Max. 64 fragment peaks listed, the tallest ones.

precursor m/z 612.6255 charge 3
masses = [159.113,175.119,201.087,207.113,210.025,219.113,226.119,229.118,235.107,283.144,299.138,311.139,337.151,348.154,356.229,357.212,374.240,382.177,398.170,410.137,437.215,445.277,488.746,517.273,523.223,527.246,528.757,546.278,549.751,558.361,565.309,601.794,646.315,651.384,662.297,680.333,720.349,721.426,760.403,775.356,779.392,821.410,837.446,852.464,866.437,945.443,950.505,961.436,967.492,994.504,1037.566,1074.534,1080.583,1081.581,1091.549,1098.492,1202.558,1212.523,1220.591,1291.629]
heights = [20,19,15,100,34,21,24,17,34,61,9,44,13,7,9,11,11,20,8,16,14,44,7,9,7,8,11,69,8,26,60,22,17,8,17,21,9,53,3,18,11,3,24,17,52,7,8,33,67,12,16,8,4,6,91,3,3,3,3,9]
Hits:
1. AYYFAEPQSVDFRDK, 99%
Modifications: none
Molecular formula: C85H118N20O26
Calculated mass: 1834.8526 Da
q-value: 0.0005
Organism: Salmo salar
Neutral mass: 1834.855 Da
Residues the ladder does not order: A1-Y2, S9-V10, F12-K15
Peak annotations: 207.11 [a2]; 1091.55 [y9]; 546.28 [y9(2+)]; 283.14 [internal YF-28]; 565.31 [y4]; 866.44 [y7]; 311.14 [internal YF]; 235.11 [b2]; 226.12 [internal PQ]; 601.79 [y10-18(2+)]; 219.11 [internal FA]; 680.33 [y5]; 382.18 [internal YFA]; 646.32 [y11(2+)]; 201.09 [internal AE]; 994.50 [y8]; 1291.63 [y11]; 527.25 [internal PQSVD]; 1074.53 [y9-17]; 398.17 [b3]; 348.15 [internal FAE]; 488.75 [y8-18(2+)]; 1220.59 [y10]
Likely interfering peptide: AALNMYIAQVK, charge 2, m/z 611.34; its peaks: 374.24 [y3]; 445.28 [y4]; 558.36 [y5]; 721.43 [y6]; 852.46 [y7]

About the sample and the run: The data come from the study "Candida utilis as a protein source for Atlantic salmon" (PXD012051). Species: Salmo salar. Sample conditions: material: blood plasma. Cleavage enzyme: trypsin. MS used: Q Exactive.